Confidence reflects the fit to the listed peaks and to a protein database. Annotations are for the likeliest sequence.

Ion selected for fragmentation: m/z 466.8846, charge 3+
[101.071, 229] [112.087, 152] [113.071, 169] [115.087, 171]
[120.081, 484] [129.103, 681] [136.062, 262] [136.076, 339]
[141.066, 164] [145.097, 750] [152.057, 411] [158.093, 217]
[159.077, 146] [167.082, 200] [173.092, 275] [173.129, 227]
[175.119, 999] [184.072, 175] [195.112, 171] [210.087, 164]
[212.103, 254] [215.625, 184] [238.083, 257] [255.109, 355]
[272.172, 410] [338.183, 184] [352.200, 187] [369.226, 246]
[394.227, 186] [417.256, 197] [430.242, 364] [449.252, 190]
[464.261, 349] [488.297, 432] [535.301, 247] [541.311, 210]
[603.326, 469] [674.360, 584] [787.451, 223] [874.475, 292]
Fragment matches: {"y(1)": 175.119, "y(3)": 417.256, "y(4)": 488.297, "y(5)": 603.326, "y(6)": 674.360, "y(7)": 787.451, "y(7)^2": 394.227, "y(8)": 874.475, "b(2)": 173.092, "y(1)-NH3": 158.093, "y(9)-H2O^2": 464.261, "a(2)": 145.097, "AS-H2O internal": 141.066, "AS internal": 159.077, "imm(R-NH3)": 112.087}
Best candidate: TAS[+79.9663]NASLADANKR, probability 0.90; or TASNAS[+79.9663]LADANKR, probability 0.05; or T[+79.9663]ASNASLADANKR, probability 0.05
Modified residues: phosphorylation on S3; Elemental formula: C52H92N19O24P; Monoisotopic mass: 1397.6300 Da; Intensity explained: 45%; Backbone bonds with an ion: 8 of 12; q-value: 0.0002; From protein: Translation initiation factor eIF4E3 (NCU09546, Q7S2B5); Organism: Neurospora crassa; Stretches of unproven order: T1-A2, S3-A5, N11-K12

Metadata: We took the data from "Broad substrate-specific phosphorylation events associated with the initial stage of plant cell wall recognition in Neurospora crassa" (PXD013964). The sample was obtained from Neurospora crassa. Recorded for this sample: strain: FGSC 2489; genotype: wild type; medium: Vogel's salts, pre-grown on 2% sucrose; treatment: D-galacturonic acid + L-rhamnose; dose: 1 mM each; time: 2 minute; extract: IMAC phosphopeptide enrichment. Proteolysis: trypsin. What were the spectra measured on? Q Exactive.